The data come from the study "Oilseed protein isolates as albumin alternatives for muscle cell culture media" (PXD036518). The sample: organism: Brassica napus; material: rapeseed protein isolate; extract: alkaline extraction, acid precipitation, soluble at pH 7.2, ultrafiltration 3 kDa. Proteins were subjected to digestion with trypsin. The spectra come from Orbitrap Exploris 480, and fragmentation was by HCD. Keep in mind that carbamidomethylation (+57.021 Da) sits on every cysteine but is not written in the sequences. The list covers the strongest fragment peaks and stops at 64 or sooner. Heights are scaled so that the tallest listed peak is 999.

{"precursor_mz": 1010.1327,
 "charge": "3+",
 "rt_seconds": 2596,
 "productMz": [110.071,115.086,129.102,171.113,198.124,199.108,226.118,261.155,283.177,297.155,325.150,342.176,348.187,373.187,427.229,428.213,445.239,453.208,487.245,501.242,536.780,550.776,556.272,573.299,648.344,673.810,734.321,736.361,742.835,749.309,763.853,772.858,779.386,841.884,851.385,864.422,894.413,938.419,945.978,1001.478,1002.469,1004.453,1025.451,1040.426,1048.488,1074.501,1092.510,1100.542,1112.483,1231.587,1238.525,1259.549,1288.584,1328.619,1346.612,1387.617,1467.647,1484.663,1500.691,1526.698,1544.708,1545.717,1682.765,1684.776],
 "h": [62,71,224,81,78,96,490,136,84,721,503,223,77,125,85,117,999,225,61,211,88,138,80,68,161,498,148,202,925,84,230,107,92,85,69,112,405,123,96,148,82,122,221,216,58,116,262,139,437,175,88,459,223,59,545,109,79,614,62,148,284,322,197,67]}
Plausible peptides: {"[Gln->pyro-Glu]-QGGVQPGKEHVMDPTPQFSSSDYQPSNK": "99%"}
PTMs: cyclisation to pyroglutamate on the N-terminus; Chemical formula: C130H194N36O46S; Theoretical neutral mass: 3027.3669 Da; Mass error: +3.1 ppm; Share of listed intensity explained: 87%; Cleavages seen: 19 of 27; Neutral mass: 3027.376 Da; Order not fixed by the main ion series: Q1-V4, P6-E9, P14-T15, N27-K28
What each peak is:
110.07 → imm. H
129.10 → y1-H2O+
171.11 → PT-CO internal
198.12 → QP-CO internal
199.11 → PT internal
226.12 → QP internal
261.16 → y2+
283.18 → PGK internal
297.16 → a4+
325.15 → b4+
342.18 → GGVQ internal
348.19 → y3+
373.19 → PQF internal
427.23 → y4-H2O+
428.21 → y4-NH3+
445.24 → y4+
453.21 → b5+
501.24 → b10++
550.78 → b11++
556.27 → y5-NH3+
573.30 → y5+
648.34 → PGKEHV internal
673.81 → b13++
734.32 → y13-NH3++
736.36 → y6+
742.84 → y13++
763.85 → b15-H2O++
772.86 → b15++
841.88 → y15++
851.39 → y7+
864.42 → b9+
938.42 → y8+
1001.48 → b10+
1002.47 → b19++
1004.45 → prec-NH3+++
1025.45 → y9+
1100.54 → b11+
1112.48 → y10+
1231.59 → b12+
1259.55 → y11+
1288.58 → y23++
1346.61 → b13+
1387.62 → y12+
1467.65 → y13-NH3+
1484.66 → y13+
1526.70 → b15-H2O+
1544.71 → b15+
1545.72 → b15+ isotope
1682.77 → y15+